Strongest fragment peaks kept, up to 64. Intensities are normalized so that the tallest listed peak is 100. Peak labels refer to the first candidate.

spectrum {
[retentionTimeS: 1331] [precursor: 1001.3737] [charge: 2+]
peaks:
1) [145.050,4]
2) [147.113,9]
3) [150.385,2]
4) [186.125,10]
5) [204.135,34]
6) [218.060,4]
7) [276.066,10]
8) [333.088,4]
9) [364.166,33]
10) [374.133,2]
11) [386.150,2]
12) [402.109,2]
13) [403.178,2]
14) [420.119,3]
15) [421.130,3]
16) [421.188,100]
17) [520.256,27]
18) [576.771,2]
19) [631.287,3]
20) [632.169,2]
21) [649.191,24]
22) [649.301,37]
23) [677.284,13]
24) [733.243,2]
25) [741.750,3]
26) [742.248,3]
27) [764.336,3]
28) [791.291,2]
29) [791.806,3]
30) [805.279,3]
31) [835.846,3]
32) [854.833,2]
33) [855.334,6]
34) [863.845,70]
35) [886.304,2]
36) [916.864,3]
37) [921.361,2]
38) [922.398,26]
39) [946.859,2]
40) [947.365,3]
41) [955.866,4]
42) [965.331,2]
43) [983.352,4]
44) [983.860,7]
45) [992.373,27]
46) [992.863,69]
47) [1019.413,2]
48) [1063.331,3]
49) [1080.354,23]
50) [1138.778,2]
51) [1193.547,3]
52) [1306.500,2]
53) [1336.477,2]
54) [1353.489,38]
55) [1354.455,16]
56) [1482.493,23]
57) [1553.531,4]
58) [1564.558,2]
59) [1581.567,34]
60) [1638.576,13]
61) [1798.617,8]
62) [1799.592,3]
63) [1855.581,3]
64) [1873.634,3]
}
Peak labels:
y1	147.113
y2-H2O	186.125
y2	204.135
int(GC[+57.0215])	218.060
b2	276.066
b3	333.088
y3	364.166
int(DGSN)	374.133
b4-H2O	402.109
y4-H2O	403.178
b4	420.119
y4	421.188
y5	520.256
y6-H2O	631.287
b6-NH3	632.169
b6	649.191
y6	649.301
y12(2+)	677.284
b13-NH3(2+)	733.243
b13(2+)	741.750
b13(2+) iso1	742.248
y7	764.336
b14(2+)	791.291
y16-H2O(2+)	854.833
y16-NH3(2+)	855.334
y16(2+)	863.845
y17(2+)	921.361
y9	922.398
b8	965.331
parent-H2O(2+)	992.373
parent-NH3(2+)	992.863
y10-H2O	1019.413
b9-NH3	1063.331
b9	1080.354
b13	1482.493
b14	1581.567
b15	1638.576
b16	1798.617
Rank 1: C[+57.0215]DGSNDC[+57.0215]RDGTDEVGC[+57.0215]GK - high
Modifications: carbamidomethylation on C1, carbamidomethylation on C7 and carbamidomethylation on C16
Chemical formula: C72H116N26O35S3
Cleavages seen: 14 of 17
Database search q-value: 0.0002
Protein: Uncharacterized protein (NEMVEDRAFT_v1g107027, A7S6X5)
Protein's organism: Nematostella vectensis
Observed mass: 2000.733 Da
Order taken from the database: N5-D6, C7-R8, G10-T11

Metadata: Organism: Nematostella vectensis. The protease used was trypsin. Instrument: Q Exactive, HCD.